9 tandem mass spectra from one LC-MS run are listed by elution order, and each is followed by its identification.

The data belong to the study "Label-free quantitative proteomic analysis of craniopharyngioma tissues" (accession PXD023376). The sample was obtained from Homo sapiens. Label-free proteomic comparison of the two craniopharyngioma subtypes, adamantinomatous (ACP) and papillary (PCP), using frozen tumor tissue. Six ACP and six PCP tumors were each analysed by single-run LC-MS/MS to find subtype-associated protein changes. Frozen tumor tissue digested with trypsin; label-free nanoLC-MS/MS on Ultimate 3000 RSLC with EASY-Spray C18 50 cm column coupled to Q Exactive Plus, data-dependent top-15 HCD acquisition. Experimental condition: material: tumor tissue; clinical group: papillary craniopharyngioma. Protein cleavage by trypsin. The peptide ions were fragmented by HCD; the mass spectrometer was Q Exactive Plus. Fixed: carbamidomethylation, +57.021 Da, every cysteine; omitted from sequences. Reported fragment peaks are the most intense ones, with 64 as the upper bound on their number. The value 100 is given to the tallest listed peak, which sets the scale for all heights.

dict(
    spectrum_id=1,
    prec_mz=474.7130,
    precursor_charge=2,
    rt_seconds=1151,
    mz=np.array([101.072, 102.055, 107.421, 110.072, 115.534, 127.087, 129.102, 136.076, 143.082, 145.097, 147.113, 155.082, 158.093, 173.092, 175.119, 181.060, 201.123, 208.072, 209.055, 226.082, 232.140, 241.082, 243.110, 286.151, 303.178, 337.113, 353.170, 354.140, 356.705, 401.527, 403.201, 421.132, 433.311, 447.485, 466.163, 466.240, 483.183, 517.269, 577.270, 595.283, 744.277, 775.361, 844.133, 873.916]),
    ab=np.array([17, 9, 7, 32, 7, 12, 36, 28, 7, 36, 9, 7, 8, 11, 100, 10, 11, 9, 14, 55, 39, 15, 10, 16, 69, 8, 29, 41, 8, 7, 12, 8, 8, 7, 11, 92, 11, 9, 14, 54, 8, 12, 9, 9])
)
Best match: [Gln->pyro-Glu]-QNQEYQR, probability 99%
Identified fragments: 101.072 immonium Q, 102.055 immonium E, 136.076 immonium Y, 158.093 y_1-NH3, 175.119 y_1, 208.072 b_2-H2O, 209.055 b_2-NH3, 226.082 b_2, 243.110 int. NQ, 286.151 y_2-NH3, 303.178 y_2, 337.113 b_3-NH3, 353.170 y_5-H2O²⁺, 354.140 b_3, 466.240 y_3, 483.183 b_4, 577.270 y_4-H2O, 595.283 y_4

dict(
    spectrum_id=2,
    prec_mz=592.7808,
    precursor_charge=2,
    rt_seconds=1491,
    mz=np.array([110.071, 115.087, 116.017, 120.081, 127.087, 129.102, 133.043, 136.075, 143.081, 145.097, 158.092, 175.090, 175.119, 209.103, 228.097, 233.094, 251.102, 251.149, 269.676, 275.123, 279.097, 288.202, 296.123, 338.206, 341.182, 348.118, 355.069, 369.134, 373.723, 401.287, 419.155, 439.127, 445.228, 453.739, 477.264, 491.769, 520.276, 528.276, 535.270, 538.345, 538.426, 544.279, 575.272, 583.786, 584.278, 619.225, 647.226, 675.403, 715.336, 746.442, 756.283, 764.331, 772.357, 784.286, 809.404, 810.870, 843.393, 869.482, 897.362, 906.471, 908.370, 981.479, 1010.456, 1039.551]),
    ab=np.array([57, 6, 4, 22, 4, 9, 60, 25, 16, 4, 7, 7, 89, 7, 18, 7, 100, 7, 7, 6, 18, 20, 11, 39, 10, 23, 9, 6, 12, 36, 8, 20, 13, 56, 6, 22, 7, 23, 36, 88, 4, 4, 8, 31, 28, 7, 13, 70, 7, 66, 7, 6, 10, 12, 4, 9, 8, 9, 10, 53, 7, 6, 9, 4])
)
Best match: DYCAHHLIR, probability 90%
Identified fragments: 110.071 immonium H, 133.043 immonium C(cam), 136.075 immonium Y, 158.092 y_1-NH3, 175.119 y_1, 209.103 int. AH, 251.102 a_2, 251.149 int. HL, 269.676 y_4²⁺, 275.123 int. HH, 279.097 b_2, 288.202 y_2, 338.206 y_5²⁺, 369.134 int. CAH, 373.723 y_6²⁺, 401.287 y_3, 439.127 b_3, 445.228 y_7-NH3²⁺, 453.739 y_7²⁺, 535.270 y_8²⁺, 538.345 y_4, 619.225 a_5, 647.226 b_5, 675.403 y_5, 746.442 y_6, 756.283 a_6, 784.286 b_6, 897.362 b_7, 906.471 y_7, 1010.456 b_8

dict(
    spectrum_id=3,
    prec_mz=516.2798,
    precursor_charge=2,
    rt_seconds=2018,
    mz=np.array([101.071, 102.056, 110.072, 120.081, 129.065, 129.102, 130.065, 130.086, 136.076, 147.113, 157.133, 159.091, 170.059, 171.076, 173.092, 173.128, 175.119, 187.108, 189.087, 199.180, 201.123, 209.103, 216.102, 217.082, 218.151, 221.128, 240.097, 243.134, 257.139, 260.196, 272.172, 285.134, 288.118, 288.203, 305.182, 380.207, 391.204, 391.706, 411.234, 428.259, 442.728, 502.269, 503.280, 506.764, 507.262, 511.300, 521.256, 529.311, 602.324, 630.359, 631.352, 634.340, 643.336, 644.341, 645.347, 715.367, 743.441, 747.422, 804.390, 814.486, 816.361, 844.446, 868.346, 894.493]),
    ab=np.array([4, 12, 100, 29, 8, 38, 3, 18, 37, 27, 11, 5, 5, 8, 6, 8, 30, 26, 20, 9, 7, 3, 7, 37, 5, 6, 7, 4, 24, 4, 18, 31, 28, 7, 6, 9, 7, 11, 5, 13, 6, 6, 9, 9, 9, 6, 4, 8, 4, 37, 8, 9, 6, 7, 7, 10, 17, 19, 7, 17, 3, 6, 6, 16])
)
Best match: HFLIESSAK, probability 99%
Identified fragments: 102.056 immonium E, 110.072 immonium H, 120.081 immonium F, 129.102 y_1-H2O, 130.086 y_1-NH3, 147.113 y_1, 201.123 y_2-NH3, 218.151 y_2, 257.139 a_2, 285.134 b_2, 305.182 y_3, 380.207 b_3-H2O, 511.300 b_4, 521.256 y_5, 634.340 y_6, 747.422 y_7, 894.493 y_8

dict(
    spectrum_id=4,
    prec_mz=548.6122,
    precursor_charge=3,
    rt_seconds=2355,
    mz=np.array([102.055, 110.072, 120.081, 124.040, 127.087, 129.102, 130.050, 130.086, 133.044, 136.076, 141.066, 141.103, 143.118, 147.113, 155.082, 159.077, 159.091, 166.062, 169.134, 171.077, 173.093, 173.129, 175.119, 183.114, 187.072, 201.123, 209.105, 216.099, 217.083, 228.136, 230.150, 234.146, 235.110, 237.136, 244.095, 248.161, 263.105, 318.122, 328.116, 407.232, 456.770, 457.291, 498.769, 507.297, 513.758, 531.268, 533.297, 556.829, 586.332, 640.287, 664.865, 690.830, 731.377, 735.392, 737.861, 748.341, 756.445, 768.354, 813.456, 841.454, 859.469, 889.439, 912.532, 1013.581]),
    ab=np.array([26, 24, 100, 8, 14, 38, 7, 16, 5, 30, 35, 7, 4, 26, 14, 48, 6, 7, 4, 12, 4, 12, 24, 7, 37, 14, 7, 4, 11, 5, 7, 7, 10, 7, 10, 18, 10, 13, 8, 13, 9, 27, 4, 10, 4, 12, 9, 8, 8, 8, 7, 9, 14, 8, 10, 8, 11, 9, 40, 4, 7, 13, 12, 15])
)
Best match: GEESEVTVGGLEPGRK, probability 99%
Identified fragments: 102.055 immonium E, 129.102 y_1-H2O, 130.086 y_1-NH3, 147.113 y_1, 159.077 a_2, 187.072 b_2, 228.136 int. GGL, 407.232 y_8²⁺, 456.770 y_9²⁺, 457.291 y_4, 498.769 y_10-NH3²⁺, 507.297 y_10²⁺, 556.829 y_11²⁺, 586.332 y_5, 664.865 y_13²⁺, 756.445 y_7, 813.456 y_8, 912.532 y_9, 1013.581 y_10

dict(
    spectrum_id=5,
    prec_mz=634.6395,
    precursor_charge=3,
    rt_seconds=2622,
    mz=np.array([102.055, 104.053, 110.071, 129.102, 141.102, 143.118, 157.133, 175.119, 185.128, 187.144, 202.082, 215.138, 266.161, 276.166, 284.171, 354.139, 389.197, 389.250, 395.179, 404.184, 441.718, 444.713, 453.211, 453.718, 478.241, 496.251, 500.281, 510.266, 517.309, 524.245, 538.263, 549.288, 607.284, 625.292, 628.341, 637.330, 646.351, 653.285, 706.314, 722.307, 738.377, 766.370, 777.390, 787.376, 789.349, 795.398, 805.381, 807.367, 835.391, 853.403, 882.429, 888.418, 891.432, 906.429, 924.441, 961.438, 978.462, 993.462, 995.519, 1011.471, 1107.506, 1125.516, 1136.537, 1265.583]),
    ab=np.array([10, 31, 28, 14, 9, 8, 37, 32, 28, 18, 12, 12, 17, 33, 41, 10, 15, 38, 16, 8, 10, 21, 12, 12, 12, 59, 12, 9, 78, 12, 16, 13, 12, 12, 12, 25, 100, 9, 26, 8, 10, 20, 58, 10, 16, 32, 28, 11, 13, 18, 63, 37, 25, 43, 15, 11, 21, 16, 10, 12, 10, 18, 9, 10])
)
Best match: LAESHVESASNMEQLTR, probability 99%
Identified fragments: 102.055 immonium E, 104.053 immonium M, 110.071 immonium H, 157.133 a_2, 175.119 y_1, 185.128 b_2, 187.144 int. LT-CO, 202.082 int. SN, 215.138 int. LT, 276.166 y_2, 354.139 int. ESH, 389.197 y_6²⁺, 389.250 y_3, 453.211 int. ESHV, 453.718 b_9-H2O²⁺, 500.281 y_4-NH3, 510.266 a_5, 517.309 y_4, 538.263 b_5, 628.341 y_5-H2O, 637.330 b_6, 646.351 y_5, 766.370 b_7, 777.390 y_6, 835.391 b_8-H2O, 853.403 b_8, 891.432 y_7, 906.429 b_9-H2O, 924.441 b_9, 961.438 y_8-NH3, 978.462 y_8, 993.462 b_10-H2O, 1011.471 b_10, 1107.506 b_11-H2O, 1125.516 b_11, 1136.537 y_10, 1265.583 y_11
Probably co-isolated: VPGHEEGVTISGLEPDHK, charge 3, m/z 634.32; its peaks: 284.171 y_2, 496.251 y_4, 625.292 y_5, 706.314 b_7, 738.377 y_6, 795.398 y_7, 805.381 b_8, 882.429 y_8, 995.519 y_9

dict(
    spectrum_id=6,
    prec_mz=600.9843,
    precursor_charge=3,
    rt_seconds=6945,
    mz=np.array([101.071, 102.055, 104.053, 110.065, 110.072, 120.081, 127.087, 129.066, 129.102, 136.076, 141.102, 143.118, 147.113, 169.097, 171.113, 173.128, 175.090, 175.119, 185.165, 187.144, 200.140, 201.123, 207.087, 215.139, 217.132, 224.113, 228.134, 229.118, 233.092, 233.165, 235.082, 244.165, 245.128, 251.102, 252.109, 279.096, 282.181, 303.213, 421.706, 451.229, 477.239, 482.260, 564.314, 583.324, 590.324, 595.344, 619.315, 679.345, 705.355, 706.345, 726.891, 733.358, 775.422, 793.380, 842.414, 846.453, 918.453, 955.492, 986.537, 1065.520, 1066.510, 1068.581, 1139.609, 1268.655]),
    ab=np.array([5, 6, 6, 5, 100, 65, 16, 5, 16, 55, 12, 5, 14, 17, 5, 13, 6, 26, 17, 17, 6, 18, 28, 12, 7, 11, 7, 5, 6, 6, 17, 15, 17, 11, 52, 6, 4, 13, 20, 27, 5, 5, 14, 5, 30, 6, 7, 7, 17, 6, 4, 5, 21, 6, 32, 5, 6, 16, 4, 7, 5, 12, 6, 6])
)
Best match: HNPAIEALLHDLSSQR, probability 99%
Identified fragments: 101.071 immonium Q, 102.055 immonium E, 110.072 immonium H, 141.102 int. PA-CO, 169.097 int. PA, 173.128 int. LS-CO, 175.119 y_1, 201.123 int. LS, 224.113 a_2, 229.118 int. DL, 235.082 b_2-NH3, 252.109 b_2, 282.181 int. PAI, 421.706 y_7²⁺, 477.239 y_4, 482.260 int. PAIEA, 590.324 y_5, 595.344 int. PAIEAL, 705.355 y_6, 726.891 y_13²⁺, 733.358 b_7, 775.422 y_14²⁺, 842.414 y_7, 846.453 b_8, 955.492 y_8, 1068.581 y_9, 1139.609 y_10, 1268.655 y_11

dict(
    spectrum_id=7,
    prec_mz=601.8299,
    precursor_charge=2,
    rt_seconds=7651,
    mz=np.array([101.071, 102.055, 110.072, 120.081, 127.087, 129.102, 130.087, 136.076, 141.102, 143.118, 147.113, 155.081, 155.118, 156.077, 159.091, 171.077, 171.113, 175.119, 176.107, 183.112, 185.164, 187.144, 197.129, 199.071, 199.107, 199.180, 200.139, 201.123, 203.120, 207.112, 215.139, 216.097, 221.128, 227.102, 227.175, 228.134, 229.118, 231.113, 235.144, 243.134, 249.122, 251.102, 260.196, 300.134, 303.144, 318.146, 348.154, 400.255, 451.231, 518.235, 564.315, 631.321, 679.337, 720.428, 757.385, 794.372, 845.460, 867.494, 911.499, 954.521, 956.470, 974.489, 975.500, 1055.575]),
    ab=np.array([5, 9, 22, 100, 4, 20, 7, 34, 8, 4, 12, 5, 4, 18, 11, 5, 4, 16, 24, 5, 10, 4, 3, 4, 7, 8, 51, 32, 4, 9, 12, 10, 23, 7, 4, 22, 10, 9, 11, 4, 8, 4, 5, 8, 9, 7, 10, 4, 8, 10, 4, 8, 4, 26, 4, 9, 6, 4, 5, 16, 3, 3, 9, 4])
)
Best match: FTSFPSYLLK, probability 90%
Identified fragments: 120.081 immonium F, 129.102 y_1-H2O, 130.087 y_1-NH3, 136.076 immonium Y, 147.113 y_1, 221.128 a_2, 231.113 b_2-H2O, 249.122 b_2, 260.196 y_2, 318.146 b_3-H2O, 348.154 int. PSY, 720.428 y_6, 867.494 y_7, 954.521 y_8, 1055.575 y_9

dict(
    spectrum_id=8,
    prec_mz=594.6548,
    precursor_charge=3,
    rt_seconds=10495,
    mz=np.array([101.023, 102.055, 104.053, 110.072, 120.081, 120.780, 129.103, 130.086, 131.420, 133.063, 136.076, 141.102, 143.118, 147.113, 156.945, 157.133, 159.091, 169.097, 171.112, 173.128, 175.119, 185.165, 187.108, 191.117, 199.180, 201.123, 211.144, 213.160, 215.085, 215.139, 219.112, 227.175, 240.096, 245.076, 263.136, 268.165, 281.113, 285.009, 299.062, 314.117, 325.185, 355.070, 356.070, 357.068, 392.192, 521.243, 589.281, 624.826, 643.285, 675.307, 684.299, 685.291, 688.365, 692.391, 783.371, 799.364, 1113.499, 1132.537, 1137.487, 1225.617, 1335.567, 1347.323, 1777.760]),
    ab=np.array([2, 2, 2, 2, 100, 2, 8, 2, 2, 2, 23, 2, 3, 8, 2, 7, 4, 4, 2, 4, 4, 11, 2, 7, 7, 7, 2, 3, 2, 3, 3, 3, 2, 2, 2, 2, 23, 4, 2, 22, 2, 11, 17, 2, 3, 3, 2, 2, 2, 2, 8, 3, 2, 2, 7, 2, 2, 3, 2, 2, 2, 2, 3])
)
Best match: VLPAVGISYVVYENMK, probability 90%
Identified fragments: 102.055 immonium E, 104.053 immonium M, 129.103 y_1-H2O, 130.086 y_1-NH3, 136.076 immonium Y, 147.113 y_1, 185.165 a_2, 213.160 b_2, 392.192 y_3, 521.243 y_4, 684.299 y_5, 783.371 y_6, 1132.537 y_9

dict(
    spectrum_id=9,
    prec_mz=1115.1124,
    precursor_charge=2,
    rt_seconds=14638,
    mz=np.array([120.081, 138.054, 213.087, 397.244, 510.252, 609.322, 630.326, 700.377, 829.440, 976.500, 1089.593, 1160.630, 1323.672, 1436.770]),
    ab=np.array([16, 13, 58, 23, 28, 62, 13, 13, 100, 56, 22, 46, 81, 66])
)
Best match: LAPDPSLVIYAIFPSGGVVADK, probability 90%
Identified fragments: 120.081 immonium F, 213.087 int. PD, 397.244 int. PSLV, 510.252 int. PDPSL, 609.322 int. PDPSLV, 829.440 y_9, 976.500 y_10, 1089.593 y_11, 1160.630 y_12, 1323.672 y_13, 1436.770 y_14